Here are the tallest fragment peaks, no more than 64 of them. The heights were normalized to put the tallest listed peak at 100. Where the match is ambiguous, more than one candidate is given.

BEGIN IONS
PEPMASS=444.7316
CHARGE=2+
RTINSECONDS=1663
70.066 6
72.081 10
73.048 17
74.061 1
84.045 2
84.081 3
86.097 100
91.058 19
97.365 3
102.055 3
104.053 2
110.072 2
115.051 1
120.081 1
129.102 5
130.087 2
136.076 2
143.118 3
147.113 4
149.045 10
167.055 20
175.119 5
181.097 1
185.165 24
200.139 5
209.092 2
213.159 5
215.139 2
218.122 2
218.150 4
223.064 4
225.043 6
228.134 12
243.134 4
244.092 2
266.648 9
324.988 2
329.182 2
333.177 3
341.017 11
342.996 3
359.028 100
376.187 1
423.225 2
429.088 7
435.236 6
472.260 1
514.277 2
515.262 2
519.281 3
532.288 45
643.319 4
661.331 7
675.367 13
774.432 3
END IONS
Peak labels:
86.097: Imm-L/I
532.288: y4
228.134: b3
266.648: y4^2
661.331: y5
435.236: y3
70.066: Imm-P
175.119: y1
200.139: a3
643.319: y5-H2O
102.055: Imm-E
515.262: y4-NH3
84.045: Imm-E-H2O
136.076: Imm-Y
514.277: y4-H2O
115.051: b2
Best match: GGIEPPYR
P(correct): 99%
Mods: none
Theoretical neutral mass: 887.4501 Da
Share of listed intensity explained: 40%
Bonds covered: 5 of 7
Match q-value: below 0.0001
Observed mass: 887.449 Da
Order not shown by the fragments: P6-Y7
Likely interfering peptide: IVGVSVDAK/2 at m/z 444.26, with y1 147.113, b2 213.159, y2 218.150, y3 333.177, y5 519.281, y7 675.367, y8 774.432

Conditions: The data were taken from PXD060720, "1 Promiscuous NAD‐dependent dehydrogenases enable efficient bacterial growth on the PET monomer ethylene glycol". Sampled organism(s): Paracoccus denitrificans SD1. Recorded for this sample: material: cells. Proteins were proteolysed with trypsin. Spectra were acquired by HCD fragmentation; the instrument was Orbitrap Exploris 480.